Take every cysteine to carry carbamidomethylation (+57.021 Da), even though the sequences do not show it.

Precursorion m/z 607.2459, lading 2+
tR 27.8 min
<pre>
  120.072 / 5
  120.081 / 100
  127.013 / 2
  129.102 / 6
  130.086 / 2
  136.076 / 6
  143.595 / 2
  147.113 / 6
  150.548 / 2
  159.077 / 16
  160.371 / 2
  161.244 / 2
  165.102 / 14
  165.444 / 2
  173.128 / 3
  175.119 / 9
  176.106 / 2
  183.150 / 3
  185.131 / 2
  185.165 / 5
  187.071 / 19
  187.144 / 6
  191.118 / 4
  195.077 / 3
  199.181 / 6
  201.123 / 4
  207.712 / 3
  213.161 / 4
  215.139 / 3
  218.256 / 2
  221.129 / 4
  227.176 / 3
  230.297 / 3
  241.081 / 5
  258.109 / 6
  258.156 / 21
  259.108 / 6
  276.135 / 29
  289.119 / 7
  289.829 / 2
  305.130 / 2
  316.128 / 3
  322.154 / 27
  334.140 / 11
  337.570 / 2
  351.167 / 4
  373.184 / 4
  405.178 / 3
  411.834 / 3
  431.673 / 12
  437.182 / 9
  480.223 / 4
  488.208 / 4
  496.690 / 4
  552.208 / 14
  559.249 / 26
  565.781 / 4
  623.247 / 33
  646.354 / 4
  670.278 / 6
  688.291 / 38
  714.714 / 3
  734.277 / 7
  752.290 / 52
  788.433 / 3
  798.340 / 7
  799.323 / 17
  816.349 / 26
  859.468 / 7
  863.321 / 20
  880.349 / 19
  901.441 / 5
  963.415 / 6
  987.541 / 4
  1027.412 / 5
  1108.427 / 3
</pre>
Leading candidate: DAFQEADDM[+15.9949]R
Probability: 99%
Modifications: oxidation on M9
Elemental formula: C48H72N14O21S
Calculated mass: 1212.4717 Da
Bond coverage: 8 of 9
Precursor neutral mass: 1212.477 Da
Order not fixed by the main ion series: D1-A2
Interpreted peaks: y1 (175.12) | y2 (322.15) | y3 (437.18) | y4 (552.21) | y5 (623.25) | y6 (752.29) | y7 (880.35) | y8 (1027.41) | b2 (187.07) | b3 (334.14) | y2-CH4SO (258.16) | y2-NH3 (305.13) | y3-CH4SO (373.18) | y4-CH4SO (488.21) | y5-CH4SO (559.25) | y6-CH4SO (688.29) | y6-H2O (734.28) | y7-CH4SO (816.35) | y7-NH3 (863.32) | y7-H2O^2+ (431.67) | y8-CH4SO (963.42) | b3-H2O (316.13) | a2 (159.08) | internal QE (258.11) | internal FQ (276.14) | internal FQE (405.18) | imm. F (120.08)

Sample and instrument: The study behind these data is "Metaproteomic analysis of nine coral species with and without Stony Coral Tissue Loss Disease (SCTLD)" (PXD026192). Experimental condition: organism: Colpophyllia natans; material: coral nubbin (tissue with skeleton). The proteins underwent trypsin digestion. The measurements were made on Orbitrap Fusion Lumos.